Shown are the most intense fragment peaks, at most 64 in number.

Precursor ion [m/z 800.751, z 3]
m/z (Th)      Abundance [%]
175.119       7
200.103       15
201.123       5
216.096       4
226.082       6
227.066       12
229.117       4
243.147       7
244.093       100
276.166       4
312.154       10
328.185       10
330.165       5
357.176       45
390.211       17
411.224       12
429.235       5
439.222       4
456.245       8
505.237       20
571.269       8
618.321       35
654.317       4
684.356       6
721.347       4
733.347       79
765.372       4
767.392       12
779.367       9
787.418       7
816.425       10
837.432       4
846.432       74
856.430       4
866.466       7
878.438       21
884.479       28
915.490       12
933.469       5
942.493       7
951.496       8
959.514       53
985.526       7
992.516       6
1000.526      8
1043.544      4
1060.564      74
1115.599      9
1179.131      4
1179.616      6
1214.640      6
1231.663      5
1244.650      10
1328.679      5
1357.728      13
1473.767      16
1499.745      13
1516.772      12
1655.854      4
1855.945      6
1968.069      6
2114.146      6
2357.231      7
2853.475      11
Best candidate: DQIVDLTVGNNK(carb)TLLDIDNTR, 90%
Elemental formula: C100H170N30O38
Share of listed intensity explained: 75%
Cleavages seen: 16 of 20
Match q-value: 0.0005
Protein match: Keratin, type I cytoskeletal 9 (KRT9, P35527)
Position in protein: 213-233
Species: Homo sapiens
Measured neutral mass: 2399.231 Da
Ion assignments:
  175.119 y1
  201.123 int(TV)
  216.096 a2
  226.082 b2-H2O
  227.066 b2-NH3
  229.117 int(DL)
  244.093 b2
  276.166 y2
  312.154 int(DLT-H2O)
  328.185 int(IVD)
  330.165 int(DLT)
  357.176 b3
  390.211 y3
  429.235 int(VDLT)
  439.222 b4-NH3
  456.245 b4
  505.237 y4
  571.269 b5
  618.321 y5
  684.356 b6
  733.347 y6
  767.392 b7-H2O
  846.432 y7
  866.466 b8-H2O
  884.479 b8
  915.490 y16^2
  942.493 y8-NH3
  959.514 y8
  1043.544 y9-NH3
  1060.564 y9
  1214.640 y10-NH3
  1231.663 y10
  1328.679 y11-NH3
  1499.745 y13-NH3
  1516.772 y13

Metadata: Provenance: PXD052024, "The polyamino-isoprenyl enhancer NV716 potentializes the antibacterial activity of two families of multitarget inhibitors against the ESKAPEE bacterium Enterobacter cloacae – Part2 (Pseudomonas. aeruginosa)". Taxonomy: Pseudomonas aeruginosa BWHPSA046. The sample: strain: PAO1; material: total cell lysate; extract: streptavidin enrichment of desthiobiotin-clicked proteins. Protease used: trypsin. Mass spectrometer used: Q Exactive Plus. These are deconvoluted peaks, so an ion of higher charge, the precursor included, can appear at its 1+ m/z.